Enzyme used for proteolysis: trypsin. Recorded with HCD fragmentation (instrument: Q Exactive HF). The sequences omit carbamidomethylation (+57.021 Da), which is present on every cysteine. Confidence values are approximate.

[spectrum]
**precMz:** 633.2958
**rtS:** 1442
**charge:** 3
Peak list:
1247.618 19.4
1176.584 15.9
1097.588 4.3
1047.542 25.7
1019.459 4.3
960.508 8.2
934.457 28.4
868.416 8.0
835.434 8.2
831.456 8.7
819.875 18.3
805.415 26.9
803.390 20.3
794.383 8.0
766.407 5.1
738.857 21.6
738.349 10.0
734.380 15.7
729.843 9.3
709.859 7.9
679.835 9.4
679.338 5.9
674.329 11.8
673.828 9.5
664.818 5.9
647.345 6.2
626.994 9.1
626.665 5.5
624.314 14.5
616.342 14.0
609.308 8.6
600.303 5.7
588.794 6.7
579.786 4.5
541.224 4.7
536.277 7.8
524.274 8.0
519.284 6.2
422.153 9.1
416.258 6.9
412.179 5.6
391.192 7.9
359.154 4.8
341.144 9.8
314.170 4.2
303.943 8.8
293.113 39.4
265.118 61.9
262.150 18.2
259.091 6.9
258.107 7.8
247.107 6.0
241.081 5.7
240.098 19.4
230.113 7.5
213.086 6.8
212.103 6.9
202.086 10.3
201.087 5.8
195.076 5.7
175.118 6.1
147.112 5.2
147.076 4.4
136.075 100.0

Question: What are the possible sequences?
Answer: YEETQAELEASQKESR
Reliability: confident

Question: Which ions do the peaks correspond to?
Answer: 175.118 -> y1, 262.150 -> y2, 391.192 -> y3, 519.284 -> y4, 647.345 -> y5, 734.380 -> y6, 805.415 -> y7, 934.457 -> y8, 1047.542 -> y9, 524.274 -> y9 2+, 1176.584 -> y10, 588.794 -> y10 2+, 1247.618 -> y11, 624.314 -> y11 2+, 803.390 -> y14 2+, 293.113 -> b2, 422.153 -> b3, 579.786 -> y10-H2O 2+, 679.338 -> y12-H2O 2+, 679.835 -> y12-NH3 2+, 794.383 -> y14-H2O 2+, 265.118 -> a2, 201.087 -> internal AE, 212.103 -> internal TQ-H2O, 230.113 -> internal TQ, 241.081 -> internal EE-H2O, 259.091 -> internal EE, 314.170 -> internal AEL, 341.144 -> internal ETQ-H2O, 359.154 -> internal ETQ, 136.075 -> Imm-Y

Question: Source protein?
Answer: Myosin-4 (Myh4, Q5SX39), residues 1464 to 1479.